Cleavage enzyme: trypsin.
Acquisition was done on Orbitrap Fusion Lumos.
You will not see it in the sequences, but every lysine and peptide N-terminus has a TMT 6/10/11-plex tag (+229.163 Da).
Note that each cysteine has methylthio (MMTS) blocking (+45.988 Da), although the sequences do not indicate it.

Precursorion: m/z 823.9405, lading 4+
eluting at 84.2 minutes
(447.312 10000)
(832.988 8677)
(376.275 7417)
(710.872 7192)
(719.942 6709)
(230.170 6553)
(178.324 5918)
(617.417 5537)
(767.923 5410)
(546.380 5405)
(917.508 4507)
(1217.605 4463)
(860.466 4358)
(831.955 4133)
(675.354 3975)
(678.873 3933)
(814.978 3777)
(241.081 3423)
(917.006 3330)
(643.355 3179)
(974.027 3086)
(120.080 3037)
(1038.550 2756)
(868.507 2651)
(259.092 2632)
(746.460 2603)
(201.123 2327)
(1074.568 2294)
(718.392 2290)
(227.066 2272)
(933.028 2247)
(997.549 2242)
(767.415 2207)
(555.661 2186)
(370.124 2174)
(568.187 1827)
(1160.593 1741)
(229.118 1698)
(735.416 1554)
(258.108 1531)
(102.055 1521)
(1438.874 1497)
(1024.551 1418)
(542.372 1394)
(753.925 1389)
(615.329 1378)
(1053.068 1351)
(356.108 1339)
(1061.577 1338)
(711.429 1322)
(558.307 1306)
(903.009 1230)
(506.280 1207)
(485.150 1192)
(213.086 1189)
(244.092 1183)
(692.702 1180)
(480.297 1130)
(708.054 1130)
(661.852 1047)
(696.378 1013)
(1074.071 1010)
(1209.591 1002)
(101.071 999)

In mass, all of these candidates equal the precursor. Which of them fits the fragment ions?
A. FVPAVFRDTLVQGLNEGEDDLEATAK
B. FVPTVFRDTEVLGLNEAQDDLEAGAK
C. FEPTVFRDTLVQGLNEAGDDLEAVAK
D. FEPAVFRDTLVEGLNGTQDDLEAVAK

Result: C, FEPTVFRDTLVQGLNEAGDDLEAVAK.

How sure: high
Marked peaks:
376.275 → y1 +K
447.312 → y2 +A
546.380 → y3 +V
617.417 → y4 +A
746.460 → y5 +E
506.280 → b2 +FE
661.852 → b9^2+
718.392 → b10^2+ +L
767.923 → b11^2+ +V
831.955 → b12^2+ +Q
860.466 → b13^2+ +G
917.006 → b14^2+ +L
974.027 → b15^2+ +N
1038.550 → b16^2+ +E
1074.071 → b17^2+ +A
1217.605 → b20^2+ +GDD
244.092 → int. AGD
258.108 → int. EAG
101.071 → Q immonium
102.055 → E immonium
120.080 → F immonium
230.170 → intact tag
917.508 → b14^2+ isotope
1074.568 → b17^2+ isotope